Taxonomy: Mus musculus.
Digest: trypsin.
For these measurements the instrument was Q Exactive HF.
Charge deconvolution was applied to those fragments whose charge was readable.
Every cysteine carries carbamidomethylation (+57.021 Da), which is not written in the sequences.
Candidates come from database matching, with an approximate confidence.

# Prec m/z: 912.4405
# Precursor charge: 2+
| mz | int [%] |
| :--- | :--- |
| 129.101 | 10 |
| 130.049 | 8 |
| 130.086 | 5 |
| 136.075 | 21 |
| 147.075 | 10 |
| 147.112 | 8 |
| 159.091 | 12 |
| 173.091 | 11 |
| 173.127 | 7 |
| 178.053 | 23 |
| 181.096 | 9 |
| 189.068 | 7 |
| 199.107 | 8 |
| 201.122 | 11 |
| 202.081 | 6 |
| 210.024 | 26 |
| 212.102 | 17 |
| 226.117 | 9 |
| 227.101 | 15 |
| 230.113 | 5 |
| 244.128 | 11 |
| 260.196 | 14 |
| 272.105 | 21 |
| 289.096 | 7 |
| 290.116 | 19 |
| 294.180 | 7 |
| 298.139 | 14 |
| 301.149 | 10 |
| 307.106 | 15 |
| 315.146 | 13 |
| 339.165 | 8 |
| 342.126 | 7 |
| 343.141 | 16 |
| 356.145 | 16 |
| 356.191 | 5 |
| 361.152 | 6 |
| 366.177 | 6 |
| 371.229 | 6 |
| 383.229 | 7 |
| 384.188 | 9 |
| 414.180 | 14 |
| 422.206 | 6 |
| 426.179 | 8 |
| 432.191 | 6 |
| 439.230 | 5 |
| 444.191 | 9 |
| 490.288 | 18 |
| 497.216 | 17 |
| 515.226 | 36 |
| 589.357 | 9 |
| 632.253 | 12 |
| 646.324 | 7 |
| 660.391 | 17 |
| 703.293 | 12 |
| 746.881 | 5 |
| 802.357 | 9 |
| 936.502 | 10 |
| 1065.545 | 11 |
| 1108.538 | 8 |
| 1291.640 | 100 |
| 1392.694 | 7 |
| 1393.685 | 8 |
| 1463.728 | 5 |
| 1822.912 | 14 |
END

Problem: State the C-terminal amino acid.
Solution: Lysine (K)

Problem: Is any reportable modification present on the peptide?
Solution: No, none to report.

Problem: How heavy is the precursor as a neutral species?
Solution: 1822.866 Da, the result of (m/z minus 1.00728) times 2.

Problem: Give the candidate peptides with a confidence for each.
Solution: MGTAATPEEFEAVTELK
Match confidence: 99%

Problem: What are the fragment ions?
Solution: 1291.640 is y11; 515.226 is b6-H2O; 272.105 is b3-H2O; 290.116 is b3; 490.288 is y4; 212.102 is GTA-H2O internal; 660.391 is y6; 343.141 is b4-H2O; 356.145 is PEE internal; 227.101 is PE internal; 414.180 is b5-H2O; 260.196 is y2; 703.293 is PEEFEA internal; 632.253 is PEEFE internal; 1065.545 is y9; 173.091 is TA internal; 201.122 is VT internal; 244.128 is TAA internal; 301.149 is GTAA internal; 936.502 is y8; 129.101 is y1-H2O; 589.357 is y5; 226.117 is TAA-H2O internal; 181.096 is TP-H2O internal; 199.107 is TP internal; 147.112 is y1; 646.324 is y11 2+; 173.127 is VT-CO internal; 1392.694 is y12; 189.068 is b2; 361.152 is b4; 371.229 is y3-H2O; 432.191 is b5; 130.086 is y1-NH3; 230.113 is GTA internal; 1463.728 is y13

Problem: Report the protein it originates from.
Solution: Probable inactive allantoicase (Allc, Q9JHX6), residues 132 to 148.

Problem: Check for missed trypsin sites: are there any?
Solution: Zero missed sites.

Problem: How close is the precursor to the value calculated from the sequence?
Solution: The calculated m/z is 912.4402, so the error is +0.3 ppm.